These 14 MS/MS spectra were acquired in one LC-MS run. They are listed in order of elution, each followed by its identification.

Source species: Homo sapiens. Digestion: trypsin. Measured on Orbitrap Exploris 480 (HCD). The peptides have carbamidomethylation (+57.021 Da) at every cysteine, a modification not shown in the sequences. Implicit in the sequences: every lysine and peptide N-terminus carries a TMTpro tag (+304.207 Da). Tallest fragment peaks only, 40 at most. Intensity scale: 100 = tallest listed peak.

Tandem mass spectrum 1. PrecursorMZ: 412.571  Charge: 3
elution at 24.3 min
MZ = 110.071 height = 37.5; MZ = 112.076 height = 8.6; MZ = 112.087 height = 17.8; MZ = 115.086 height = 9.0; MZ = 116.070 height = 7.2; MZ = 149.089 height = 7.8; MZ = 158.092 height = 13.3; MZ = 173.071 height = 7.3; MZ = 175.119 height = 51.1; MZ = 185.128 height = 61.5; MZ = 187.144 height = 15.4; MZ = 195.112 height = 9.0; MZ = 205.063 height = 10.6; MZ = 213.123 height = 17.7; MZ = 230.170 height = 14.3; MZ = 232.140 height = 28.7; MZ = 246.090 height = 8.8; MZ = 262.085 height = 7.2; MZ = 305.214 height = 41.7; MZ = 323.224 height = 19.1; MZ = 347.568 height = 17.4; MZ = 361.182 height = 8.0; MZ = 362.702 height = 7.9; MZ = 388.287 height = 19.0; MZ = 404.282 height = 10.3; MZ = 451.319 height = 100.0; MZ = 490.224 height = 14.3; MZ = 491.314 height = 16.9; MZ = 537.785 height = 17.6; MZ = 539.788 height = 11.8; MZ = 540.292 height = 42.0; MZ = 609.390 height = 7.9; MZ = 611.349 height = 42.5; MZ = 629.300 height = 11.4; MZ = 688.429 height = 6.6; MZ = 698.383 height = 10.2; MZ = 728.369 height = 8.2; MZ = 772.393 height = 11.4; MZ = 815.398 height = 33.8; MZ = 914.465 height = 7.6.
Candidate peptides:
1) VSVREEGR [high, 99%]
Mods: only the fixed ones | Matched intensity: 32% | From protein: Laminin subunit alpha-5 (LAMA5, O15230) | Order taken from the database: V3-R4
Fragment ions:
175.119 y1+ +R
232.140 y2+ +G
361.182 y3+ +E
490.224 y4+ +E
404.282 b1+ +V
491.314 b2+ +S
158.092 y1-NH3+
629.300 y5-NH3+
728.369 y6-NH3+
815.398 y7-NH3+
112.087 imm. R-NH3
305.214 whole tag

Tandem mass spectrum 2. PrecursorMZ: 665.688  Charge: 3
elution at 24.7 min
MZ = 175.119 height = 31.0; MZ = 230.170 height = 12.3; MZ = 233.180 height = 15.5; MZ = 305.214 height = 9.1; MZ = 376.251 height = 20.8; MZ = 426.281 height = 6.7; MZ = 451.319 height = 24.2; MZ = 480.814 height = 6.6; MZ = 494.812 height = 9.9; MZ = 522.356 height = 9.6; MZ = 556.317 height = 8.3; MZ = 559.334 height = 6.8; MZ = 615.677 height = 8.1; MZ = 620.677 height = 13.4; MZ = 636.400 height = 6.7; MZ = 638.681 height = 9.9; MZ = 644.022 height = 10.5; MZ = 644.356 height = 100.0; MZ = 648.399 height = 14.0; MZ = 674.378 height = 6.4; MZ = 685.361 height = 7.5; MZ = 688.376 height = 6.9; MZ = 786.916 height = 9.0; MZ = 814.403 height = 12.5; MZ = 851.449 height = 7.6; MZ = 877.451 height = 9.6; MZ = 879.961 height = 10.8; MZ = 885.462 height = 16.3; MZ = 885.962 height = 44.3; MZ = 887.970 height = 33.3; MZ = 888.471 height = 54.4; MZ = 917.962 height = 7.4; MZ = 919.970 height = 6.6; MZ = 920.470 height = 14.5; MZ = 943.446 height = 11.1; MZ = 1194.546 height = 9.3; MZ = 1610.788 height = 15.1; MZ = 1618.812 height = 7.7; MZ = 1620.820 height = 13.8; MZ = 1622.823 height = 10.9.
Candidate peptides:
1) KNHEEEM[+15.9949]NALR [fairly high, 90%]
Mods: oxidation on M7 | Matched intensity: 36% | Order taken from the database: K1-N2, M7-L10
Fragment ions:
175.119 y1+ +R
426.281 b2++ +KN
494.812 b3++ +H
559.334 b4++ +E
688.376 b6++ +EE
556.317 y5-CH4SO+
685.361 y6-CH4SO+
814.403 y7-CH4SO+
943.446 y8-CH4SO+
1194.546 y10-CH4SO+
1618.812 b8-H2O+
644.356 parent-CH4SO+++
305.214 whole tag

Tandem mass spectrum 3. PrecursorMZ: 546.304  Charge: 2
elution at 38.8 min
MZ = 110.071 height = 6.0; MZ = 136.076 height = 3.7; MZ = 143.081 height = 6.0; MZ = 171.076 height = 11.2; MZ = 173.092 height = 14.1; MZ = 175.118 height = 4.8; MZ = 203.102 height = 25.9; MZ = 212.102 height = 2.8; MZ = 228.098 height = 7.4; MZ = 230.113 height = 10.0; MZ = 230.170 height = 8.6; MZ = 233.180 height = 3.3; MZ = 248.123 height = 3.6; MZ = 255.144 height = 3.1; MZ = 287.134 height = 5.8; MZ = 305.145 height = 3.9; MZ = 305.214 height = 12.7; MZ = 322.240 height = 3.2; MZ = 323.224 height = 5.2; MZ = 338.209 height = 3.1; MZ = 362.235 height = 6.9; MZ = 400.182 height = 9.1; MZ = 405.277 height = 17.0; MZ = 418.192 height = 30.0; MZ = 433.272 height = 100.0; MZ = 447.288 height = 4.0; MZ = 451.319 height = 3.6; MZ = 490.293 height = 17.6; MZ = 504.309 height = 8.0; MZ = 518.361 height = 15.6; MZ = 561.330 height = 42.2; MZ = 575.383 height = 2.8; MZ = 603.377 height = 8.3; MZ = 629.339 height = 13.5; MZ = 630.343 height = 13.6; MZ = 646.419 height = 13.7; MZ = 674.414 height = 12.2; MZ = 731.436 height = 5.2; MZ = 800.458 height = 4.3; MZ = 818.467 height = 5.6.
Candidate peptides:
1) GQLQSAPS [high, 98%]
Mods: only the fixed ones | Matched intensity: 19% | From protein: Biogenesis of lysosome-related organelles complex 1 subunit 1 (BLOC1S1, P78537) | Order taken from the database: P7-S8
Fragment ions:
203.102 y2+ +PS
362.235 b1+ +G
490.293 b2+ +Q
603.377 b3+ +L
731.436 b4+ +Q
818.467 b5+ +S
800.458 b5-H2O+
575.383 a3+
305.214 whole tag

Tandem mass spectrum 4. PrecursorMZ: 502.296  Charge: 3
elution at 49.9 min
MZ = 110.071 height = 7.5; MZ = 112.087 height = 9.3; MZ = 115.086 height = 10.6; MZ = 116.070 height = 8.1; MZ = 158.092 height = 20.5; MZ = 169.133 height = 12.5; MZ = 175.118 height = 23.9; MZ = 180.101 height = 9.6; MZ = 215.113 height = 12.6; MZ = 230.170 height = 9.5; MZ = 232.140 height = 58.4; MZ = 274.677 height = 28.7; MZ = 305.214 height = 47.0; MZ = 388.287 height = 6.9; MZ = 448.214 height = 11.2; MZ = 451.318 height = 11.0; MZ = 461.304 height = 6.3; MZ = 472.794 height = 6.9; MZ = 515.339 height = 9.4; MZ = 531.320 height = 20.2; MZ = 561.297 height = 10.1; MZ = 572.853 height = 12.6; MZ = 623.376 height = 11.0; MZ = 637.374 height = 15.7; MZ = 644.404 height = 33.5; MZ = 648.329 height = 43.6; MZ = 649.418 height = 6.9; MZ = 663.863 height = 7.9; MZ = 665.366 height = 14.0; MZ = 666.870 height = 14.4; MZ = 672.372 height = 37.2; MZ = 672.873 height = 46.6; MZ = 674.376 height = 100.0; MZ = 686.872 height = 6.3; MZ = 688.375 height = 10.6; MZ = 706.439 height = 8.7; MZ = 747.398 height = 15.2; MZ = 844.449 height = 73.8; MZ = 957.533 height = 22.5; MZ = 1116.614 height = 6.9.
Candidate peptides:
1) SRLPVSLSEGR [high, 99%]
Mods: only the fixed ones | Matched intensity: 56% | From protein: IgGFc-binding protein (FCGBP, Q9Y6R7) | Order taken from the database: S1-R2
Fragment ions:
175.118 y1+ +R
232.140 y2+ +G
448.214 y4+ +SE
561.297 y5+ +L
648.329 y6+ +S
747.398 y7+ +V
844.449 y8+ +P
957.533 y9+ +L
274.677 b2++ +SR
472.794 b6++
572.853 b8++ +LS
637.374 b9++ +E
158.092 y1-NH3+
215.113 y2-NH3+
531.320 b2-NH3+
644.404 b3-NH3+
112.087 imm. R-NH3
305.214 whole tag

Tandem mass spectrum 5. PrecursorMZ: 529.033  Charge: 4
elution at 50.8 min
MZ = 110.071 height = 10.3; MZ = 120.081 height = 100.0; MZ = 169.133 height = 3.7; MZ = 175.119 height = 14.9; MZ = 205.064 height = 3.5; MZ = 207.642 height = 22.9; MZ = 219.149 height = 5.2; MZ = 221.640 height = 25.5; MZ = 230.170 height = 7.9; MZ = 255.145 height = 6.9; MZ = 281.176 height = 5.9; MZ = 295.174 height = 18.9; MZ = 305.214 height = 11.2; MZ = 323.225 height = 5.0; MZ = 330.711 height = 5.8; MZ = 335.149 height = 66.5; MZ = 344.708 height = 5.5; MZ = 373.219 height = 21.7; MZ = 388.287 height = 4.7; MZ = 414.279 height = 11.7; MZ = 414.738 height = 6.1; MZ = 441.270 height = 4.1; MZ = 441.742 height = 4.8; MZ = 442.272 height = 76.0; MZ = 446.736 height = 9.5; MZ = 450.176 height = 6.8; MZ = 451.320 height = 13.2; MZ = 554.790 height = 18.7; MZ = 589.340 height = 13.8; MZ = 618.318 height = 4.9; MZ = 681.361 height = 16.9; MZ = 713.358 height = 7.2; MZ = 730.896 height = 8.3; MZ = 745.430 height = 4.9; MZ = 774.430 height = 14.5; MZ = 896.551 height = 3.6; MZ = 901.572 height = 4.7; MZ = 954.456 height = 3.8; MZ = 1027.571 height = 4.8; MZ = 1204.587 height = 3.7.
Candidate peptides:
1) HFVGM[+15.9949]LPEKDCR [high, 99%]
Mods: oxidation on M5 | Matched intensity: 79% | From protein: Destrin (DSTN, P60981) | Order taken from the database: P7-E8
Fragment ions:
175.119 y1+ +R
335.149 y2+ +C
450.176 y3+ +D
441.742 y4++ +K
554.790 y6++ +PE
713.358 y9++ +GM[+15.9949]L
442.272 b1+ +H
221.640 b1++
589.340 b2+ +F
295.174 b2++
344.708 b3++ +V
745.430 b4+ +G
373.219 b4++
446.736 b5++ +M[+15.9949]
681.361 y9-CH4SO++
414.279 a1+
205.064 GM[+15.9949] internal
774.430 PEKD internal
110.071 imm. H
120.081 imm. F
305.214 whole tag

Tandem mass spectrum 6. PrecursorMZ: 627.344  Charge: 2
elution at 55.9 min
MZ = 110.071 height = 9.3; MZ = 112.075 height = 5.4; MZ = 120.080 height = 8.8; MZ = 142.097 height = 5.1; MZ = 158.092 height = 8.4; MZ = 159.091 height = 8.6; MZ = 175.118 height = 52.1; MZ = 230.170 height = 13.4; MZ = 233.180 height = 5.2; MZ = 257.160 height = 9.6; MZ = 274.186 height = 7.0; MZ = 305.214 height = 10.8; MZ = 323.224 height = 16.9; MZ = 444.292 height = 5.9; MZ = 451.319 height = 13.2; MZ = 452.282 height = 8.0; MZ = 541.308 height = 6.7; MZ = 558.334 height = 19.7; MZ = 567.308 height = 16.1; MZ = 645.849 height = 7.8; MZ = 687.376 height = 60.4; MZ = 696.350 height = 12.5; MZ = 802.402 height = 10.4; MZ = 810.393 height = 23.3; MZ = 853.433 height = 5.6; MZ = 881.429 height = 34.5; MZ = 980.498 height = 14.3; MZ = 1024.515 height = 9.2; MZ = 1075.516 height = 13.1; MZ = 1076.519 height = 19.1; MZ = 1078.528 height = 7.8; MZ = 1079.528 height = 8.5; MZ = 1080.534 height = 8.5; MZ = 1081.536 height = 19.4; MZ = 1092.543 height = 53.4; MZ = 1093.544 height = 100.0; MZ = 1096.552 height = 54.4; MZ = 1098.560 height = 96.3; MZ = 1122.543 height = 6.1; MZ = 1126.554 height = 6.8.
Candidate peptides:
1) FDENAVVR [high, 99%]
Mods: only the fixed ones | Matched intensity: 39% | Order taken from the database: none
Fragment ions:
175.118 y1+ +R
274.186 y2+ +V
444.292 y4+ +AV
558.334 y5+ +N
687.376 y6+ +E
802.402 y7+ +D
452.282 b1+ +F
567.308 b2+ +D
696.350 b3+ +E
810.393 b4+ +N
881.429 b5+ +A
980.498 b6+ +V
158.092 y1-NH3+
257.160 y2-NH3+
541.308 y5-NH3+
853.433 a5+
120.080 imm. F
305.214 whole tag

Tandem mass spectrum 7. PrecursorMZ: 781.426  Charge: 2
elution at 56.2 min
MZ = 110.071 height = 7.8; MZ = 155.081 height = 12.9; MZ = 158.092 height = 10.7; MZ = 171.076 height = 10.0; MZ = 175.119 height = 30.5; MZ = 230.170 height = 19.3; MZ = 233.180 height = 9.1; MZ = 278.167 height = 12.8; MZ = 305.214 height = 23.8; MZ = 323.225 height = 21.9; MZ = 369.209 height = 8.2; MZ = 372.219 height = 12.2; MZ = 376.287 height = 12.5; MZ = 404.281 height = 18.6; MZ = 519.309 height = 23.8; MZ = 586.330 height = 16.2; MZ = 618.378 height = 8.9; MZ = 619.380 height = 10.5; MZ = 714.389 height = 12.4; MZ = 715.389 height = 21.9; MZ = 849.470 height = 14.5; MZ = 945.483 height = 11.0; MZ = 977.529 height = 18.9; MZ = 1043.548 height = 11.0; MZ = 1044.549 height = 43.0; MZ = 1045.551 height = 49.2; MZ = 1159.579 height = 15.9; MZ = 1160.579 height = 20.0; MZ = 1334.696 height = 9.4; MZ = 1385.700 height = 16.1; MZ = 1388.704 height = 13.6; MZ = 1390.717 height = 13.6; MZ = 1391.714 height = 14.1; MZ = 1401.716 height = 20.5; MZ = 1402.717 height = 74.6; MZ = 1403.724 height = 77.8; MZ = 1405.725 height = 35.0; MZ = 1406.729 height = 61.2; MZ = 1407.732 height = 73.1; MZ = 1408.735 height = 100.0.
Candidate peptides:
1) VDVTEQPGLSGR [fairly high, 90%]
Mods: only the fixed ones | Matched intensity: 17% | From protein: Thioredoxin-related transmembrane protein 1 (TMX1, Q9H3N1) | Order taken from the database: T4-E5, P7-G11
Fragment ions:
175.119 y1+ +R
586.330 y6+
714.389 y7+ +Q
1043.548 y10+ +VTE
404.281 b1+ +V
519.309 b2+ +D
618.378 b3+ +V
158.092 y1-NH3+
376.287 a1+
305.214 whole tag

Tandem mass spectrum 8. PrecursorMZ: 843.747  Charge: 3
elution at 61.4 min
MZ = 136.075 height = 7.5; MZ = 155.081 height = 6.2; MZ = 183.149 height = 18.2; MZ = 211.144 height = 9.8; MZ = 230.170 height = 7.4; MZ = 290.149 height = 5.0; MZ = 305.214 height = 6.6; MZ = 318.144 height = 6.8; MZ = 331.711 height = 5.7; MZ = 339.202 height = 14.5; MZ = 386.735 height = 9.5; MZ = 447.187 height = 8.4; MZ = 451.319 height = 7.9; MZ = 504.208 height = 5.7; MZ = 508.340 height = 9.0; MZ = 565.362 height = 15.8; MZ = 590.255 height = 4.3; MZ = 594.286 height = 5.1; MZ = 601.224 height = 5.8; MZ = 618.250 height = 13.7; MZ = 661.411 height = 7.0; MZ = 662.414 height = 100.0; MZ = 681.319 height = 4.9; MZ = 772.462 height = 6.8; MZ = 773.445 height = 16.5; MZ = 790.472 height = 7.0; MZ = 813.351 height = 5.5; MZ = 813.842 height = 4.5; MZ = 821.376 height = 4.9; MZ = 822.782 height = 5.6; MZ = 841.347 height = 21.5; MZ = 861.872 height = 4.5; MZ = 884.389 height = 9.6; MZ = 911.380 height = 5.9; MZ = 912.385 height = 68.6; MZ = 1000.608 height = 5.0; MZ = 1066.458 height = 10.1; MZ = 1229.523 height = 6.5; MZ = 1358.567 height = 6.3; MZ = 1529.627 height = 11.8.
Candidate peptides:
1) CESCAPGYEGNPIQPGGK [high, 99%]
Mods: only the fixed ones | Matched intensity: 85% | From protein: Basement membrane-specific heparan sulfate proteoglycan core protein (HSPG2, P98160) | Order taken from the database: C1-E2, P6-G7, G10-N11, P12-I13
Fragment ions:
451.319 y1+ +K
508.340 y2+ +G
565.362 y3+ +G
662.414 y4+ +P
331.711 y4++
790.472 y5+ +Q
1000.608 y7+ +PI
594.286 b2+ +CE
681.319 b3+ +S
841.347 b4+ +C
912.385 b5+ +A
1066.458 b7+ +PG
1229.523 b8+ +Y
1358.567 b9+ +E
1529.627 b11+ +GN
773.445 y5-NH3+
813.351 a4+
884.389 a5+
155.081 PG internal
183.149 PI-CO internal
211.144 PI internal
318.144 PGY internal
339.202 PIQ internal
447.187 PGYE internal
504.208 PGYEG internal
618.250 PGYEGN internal
136.075 imm. Y
305.214 whole tag

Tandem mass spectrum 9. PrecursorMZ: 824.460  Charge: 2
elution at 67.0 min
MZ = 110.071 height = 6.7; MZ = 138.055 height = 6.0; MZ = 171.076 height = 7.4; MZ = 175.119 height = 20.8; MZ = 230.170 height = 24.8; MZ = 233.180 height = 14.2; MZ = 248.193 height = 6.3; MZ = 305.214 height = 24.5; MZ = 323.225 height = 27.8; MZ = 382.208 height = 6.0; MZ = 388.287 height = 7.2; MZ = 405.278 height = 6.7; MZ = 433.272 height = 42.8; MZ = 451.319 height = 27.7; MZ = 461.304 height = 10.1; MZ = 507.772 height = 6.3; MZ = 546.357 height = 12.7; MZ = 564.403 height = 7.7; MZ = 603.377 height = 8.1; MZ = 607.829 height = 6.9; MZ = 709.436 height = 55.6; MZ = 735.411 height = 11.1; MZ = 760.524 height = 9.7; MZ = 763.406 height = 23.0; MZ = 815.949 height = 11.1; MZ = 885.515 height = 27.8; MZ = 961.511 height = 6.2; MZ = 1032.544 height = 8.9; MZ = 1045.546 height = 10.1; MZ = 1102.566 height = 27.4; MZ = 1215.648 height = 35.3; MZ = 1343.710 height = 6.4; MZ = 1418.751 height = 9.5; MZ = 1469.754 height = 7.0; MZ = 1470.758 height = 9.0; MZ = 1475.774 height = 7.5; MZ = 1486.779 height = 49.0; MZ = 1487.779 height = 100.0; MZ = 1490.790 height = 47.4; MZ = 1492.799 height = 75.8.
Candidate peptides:
1) QLGCPTAVTAIGR [high, 99%]
Mods: only the fixed ones | Matched intensity: 34% | From protein: Scavenger receptor cysteine-rich type 1 protein M130 (CD163, Q86VB7) | Order taken from the database: P5-T6, V8-G12
Fragment ions:
175.119 y1+ +R
885.515 y9+
1045.546 y10+ +C
1102.566 y11+ +G
1215.648 y12+ +L
433.272 b1+ +Q
546.357 b2+ +L
603.377 b3+ +G
763.406 b4+ +C
961.511 b6+ +PT
1032.544 b7+ +A
405.278 a1+
735.411 a4+
815.949 parent-NH3++
305.214 whole tag

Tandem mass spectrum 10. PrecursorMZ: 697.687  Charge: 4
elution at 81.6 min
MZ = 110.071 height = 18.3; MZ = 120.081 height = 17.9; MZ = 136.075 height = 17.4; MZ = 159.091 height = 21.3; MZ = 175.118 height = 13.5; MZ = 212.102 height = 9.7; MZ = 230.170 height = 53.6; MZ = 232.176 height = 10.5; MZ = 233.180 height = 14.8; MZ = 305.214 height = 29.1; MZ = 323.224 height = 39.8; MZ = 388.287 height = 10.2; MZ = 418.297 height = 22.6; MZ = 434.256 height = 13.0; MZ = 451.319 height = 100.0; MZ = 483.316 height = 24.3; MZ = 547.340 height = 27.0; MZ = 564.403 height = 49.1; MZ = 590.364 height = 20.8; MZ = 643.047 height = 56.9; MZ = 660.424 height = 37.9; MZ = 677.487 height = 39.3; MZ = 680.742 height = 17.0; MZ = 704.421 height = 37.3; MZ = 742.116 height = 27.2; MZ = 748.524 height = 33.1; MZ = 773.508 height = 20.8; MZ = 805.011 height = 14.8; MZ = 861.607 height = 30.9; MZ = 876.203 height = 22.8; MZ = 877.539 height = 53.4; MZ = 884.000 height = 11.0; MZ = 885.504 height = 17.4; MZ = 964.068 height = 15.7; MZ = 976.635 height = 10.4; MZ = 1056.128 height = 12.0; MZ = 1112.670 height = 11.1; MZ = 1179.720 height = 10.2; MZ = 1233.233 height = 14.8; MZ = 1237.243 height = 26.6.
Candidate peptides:
1) IKDVDEKADIALIK [high, 99%]
Mods: only the fixed ones | Matched intensity: 54% | From protein: Serine protease HTRA1 (HTRA1, Q92743) | Order taken from the database: K2-D3, V4-D5, E6-A8
Fragment ions:
451.319 y1+ +K
564.403 y2+ +I
677.487 y3+ +L
748.524 y4+ +A
861.607 y5+ +I
976.635 y6+ +D
805.011 y9++ +EKA
418.297 b1+ +I
483.316 b3++ +KD
1179.720 b5+ +VD
590.364 b5++
964.068 b9++
643.047 b9+++
680.742 b10+++ +I
1056.128 b11++ +A
704.421 b11+++
1112.670 b12++ +L
742.116 b12+++
305.214 whole tag

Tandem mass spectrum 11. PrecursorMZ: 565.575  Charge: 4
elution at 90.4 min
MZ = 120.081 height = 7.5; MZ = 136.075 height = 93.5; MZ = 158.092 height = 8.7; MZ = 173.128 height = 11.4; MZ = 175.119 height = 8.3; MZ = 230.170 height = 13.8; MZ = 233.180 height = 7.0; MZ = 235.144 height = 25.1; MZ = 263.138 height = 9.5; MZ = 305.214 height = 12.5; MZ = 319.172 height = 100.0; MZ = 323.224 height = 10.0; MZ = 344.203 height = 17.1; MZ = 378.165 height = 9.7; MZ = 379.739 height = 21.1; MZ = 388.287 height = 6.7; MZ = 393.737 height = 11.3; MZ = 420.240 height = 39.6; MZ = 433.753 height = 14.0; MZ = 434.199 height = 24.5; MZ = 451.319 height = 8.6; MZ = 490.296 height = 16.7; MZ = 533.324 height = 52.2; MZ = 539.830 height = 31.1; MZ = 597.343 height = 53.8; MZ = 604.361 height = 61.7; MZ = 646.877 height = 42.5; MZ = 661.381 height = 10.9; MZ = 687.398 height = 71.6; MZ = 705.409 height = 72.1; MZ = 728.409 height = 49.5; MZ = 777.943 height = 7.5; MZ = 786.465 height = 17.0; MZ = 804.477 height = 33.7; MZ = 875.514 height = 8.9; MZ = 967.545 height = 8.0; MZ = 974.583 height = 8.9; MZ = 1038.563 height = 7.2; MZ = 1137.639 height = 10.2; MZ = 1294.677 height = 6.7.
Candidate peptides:
1) DLATVYVDVLKDSGR [high, 99%]
Mods: only the fixed ones | Matched intensity: 84% | From protein: Apolipoprotein A-I (APOA1, P02647) | Order taken from the database: S13-G14
Fragment ions:
175.119 y1+ +R
319.172 y3+ +SG
434.199 y4+ +D
433.753 y5++ +K
490.296 y6++ +L
539.830 y7++ +V
597.343 y8++ +D
646.877 y9++ +V
728.409 y10++ +Y
777.943 y11++ +V
420.240 b1+ +D
533.324 b2+ +L
604.361 b3+ +A
705.409 b4+ +T
804.477 b5+ +V
967.545 b6+ +Y
158.092 y1-NH3+
687.398 b4-H2O+
786.465 b5-H2O+
235.144 VY-CO internal
263.138 VY internal
378.165 YVD internal
136.075 imm. Y
305.214 whole tag

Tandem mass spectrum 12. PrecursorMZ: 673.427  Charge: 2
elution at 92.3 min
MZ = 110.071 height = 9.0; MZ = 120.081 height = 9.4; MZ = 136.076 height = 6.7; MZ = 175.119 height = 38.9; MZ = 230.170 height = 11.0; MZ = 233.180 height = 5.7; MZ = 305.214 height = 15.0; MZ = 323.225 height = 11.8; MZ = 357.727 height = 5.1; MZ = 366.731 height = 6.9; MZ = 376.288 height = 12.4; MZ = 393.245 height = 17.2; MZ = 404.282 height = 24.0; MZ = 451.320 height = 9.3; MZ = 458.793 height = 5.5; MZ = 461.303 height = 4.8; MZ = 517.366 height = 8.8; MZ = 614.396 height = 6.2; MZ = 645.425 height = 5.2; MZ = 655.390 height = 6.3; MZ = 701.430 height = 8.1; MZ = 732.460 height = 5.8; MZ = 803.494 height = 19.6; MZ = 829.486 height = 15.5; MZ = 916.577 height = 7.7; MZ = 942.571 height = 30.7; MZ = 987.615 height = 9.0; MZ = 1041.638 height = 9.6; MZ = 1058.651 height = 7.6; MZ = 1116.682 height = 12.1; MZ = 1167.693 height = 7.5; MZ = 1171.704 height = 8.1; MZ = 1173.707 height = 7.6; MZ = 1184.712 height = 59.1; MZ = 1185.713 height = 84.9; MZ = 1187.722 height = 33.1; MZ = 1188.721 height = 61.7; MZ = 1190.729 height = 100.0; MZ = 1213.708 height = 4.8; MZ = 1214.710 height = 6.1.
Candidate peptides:
1) VLQSALAAIR [high, 99%]
Mods: only the fixed ones | Matched intensity: 30% | From protein: Interleukin enhancer-binding factor 2 (ILF2, Q12905) | Order taken from the database: none
Fragment ions:
175.119 y1+ +R
614.396 y6+
701.430 y7+ +S
829.486 y8+ +Q
942.571 y9+ +L
404.282 b1+ +V
517.366 b2+ +L
645.425 b3+ +Q
732.460 b4+ +S
803.494 b5+ +A
916.577 b6+ +L
987.615 b7+ +A
1058.651 b8+ +A
376.288 a1+
305.214 whole tag

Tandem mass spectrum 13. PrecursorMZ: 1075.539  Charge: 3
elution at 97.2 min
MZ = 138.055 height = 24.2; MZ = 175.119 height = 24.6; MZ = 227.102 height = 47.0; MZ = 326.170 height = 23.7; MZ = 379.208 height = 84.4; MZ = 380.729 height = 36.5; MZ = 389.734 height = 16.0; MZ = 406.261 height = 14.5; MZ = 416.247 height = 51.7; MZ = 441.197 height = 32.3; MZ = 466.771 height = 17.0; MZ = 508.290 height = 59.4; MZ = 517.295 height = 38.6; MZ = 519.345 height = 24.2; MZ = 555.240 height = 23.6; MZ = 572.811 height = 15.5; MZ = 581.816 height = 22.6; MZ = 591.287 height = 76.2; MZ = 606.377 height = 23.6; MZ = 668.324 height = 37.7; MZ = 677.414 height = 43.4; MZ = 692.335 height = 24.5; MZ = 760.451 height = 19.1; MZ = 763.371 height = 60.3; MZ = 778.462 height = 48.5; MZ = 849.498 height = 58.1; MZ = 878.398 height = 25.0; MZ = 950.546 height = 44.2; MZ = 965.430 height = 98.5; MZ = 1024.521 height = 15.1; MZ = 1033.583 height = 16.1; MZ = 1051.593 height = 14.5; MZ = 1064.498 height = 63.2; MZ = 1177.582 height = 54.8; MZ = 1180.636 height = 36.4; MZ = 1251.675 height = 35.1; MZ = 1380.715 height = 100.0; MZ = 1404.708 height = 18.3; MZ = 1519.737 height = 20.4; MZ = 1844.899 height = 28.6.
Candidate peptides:
1) TISATATTEAEPEVDNLLVSDATPDGFR [high, 99%]
Mods: only the fixed ones | Matched intensity: 80% | From protein: Isoform 2 of Tenascin (TNC, P24821-2) | Order taken from the database: P12-V14, N16-L17, P24-D25, G26-F27
Fragment ions:
175.119 y1+ +R
379.208 y3+ +GF
591.287 y5+ +PD
692.335 y6+ +T
763.371 y7+ +A
878.398 y8+ +D
965.430 y9+ +S
1064.498 y10+ +V
1177.582 y11+ +L
1404.708 y13+ +NL
1519.737 y14+ +D
1844.899 y17+ +PEV
406.261 b1+ +T
519.345 b2+ +I
606.377 b3+ +S
677.414 b4+ +A
778.462 b5+ +T
849.498 b6+ +A
950.546 b7+ +T
1051.593 b8+ +T
1180.636 b9+ +E
1251.675 b10+ +A
1380.715 b11+ +E
760.451 b5-H2O+
1033.583 b8-H2O+
227.102 EP internal
326.170 PEV internal
441.197 PEVD internal
555.240 PEVDN internal
668.324 PEVDNL internal

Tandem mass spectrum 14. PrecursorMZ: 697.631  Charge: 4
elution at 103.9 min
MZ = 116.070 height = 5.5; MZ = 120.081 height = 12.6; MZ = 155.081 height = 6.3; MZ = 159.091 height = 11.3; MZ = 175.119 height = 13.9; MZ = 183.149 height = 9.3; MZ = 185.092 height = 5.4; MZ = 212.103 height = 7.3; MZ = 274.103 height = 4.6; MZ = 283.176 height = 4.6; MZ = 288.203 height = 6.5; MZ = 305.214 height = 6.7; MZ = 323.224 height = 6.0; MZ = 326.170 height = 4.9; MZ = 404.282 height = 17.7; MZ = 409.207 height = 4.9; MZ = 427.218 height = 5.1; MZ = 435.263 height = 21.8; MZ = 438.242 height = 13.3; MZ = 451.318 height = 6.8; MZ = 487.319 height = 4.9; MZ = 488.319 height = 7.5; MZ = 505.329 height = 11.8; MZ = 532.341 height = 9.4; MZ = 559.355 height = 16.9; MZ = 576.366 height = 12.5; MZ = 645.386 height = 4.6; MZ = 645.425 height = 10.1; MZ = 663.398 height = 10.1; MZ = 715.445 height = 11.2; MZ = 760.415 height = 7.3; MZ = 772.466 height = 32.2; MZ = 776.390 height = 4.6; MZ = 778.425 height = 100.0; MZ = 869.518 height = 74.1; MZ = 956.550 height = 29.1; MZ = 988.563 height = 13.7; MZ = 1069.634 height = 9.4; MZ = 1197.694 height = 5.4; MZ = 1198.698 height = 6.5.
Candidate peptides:
1) VTASDPLDTLGSEGALSPGGVASLLR [high, 99%]
Mods: only the fixed ones | Matched intensity: 82% | Order taken from the database: P6-L7, D8-E13, G14-A15, G20-V21, S23-L24
Fragment ions:
175.119 y1+ +R
288.203 y2+ +L
488.319 y4+ +SL
559.355 y5+ +A
715.445 y7+ +GV
772.466 y8+ +G
869.518 y9+ +P
435.263 y9++
956.550 y10+ +S
1069.634 y11+ +L
1197.694 y13+ +GA
404.282 b1+ +V
505.329 b2+ +T
576.366 b3+ +A
663.398 b4+ +S
778.425 b5+ +D
988.563 b7+ +PL
487.319 b2-H2O+
645.386 b4-H2O+
760.415 b5-H2O+
155.081 PG internal
185.092 SP internal
212.103 PGG internal
274.103 ASD internal
326.170 DPL internal
427.218 PLDT internal
305.214 whole tag
1198.698 y13+ isotope